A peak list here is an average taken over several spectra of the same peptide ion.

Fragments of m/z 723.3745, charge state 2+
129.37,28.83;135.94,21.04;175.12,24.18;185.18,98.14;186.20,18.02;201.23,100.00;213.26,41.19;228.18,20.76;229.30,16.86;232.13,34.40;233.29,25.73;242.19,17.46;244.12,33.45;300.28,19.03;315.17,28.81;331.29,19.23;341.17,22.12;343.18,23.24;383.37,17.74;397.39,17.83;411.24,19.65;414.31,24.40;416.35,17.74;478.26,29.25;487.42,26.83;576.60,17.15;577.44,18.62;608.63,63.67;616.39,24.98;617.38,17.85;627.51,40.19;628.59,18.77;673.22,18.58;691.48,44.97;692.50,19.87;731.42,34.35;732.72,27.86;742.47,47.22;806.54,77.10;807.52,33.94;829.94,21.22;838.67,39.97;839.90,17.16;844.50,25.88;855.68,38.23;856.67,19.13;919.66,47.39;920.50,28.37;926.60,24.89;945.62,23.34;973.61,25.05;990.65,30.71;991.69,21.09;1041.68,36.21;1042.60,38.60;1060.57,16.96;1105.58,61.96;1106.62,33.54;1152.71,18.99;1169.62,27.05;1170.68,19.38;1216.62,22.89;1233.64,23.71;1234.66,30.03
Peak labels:
y1 +R	175.12
y2 +G	232.13
y3 +V	331.29
y4 +M[Oxidation]	478.26
y5 +V	577.44
y6 +N	691.48
y7 +D	806.54
y8 +L	919.66
y9 +A	990.65
y10 +D	1105.58
y11 +Q	1233.64
b2 +IV	213.26
b3 +Q	341.17
y9-NH3	973.61
y11-NH3	1216.62
a2	185.18
y6 isotope	692.50
y7 isotope	807.52
y8 isotope	920.50
y9 isotope	991.69
y10 isotope	1106.62
Likeliest peptide: IVQDALDNVM[Oxidation]VGR
Match probability: 0.99
PTMs: oxidation on M10; Molecular formula: C60H104N18O21S; Matched intensity: 39%

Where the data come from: The sample was prepared from Zea mays. The spectra were recorded with HCD fragmentation. The fragment scans are low resolution (about ±0.5 m/z).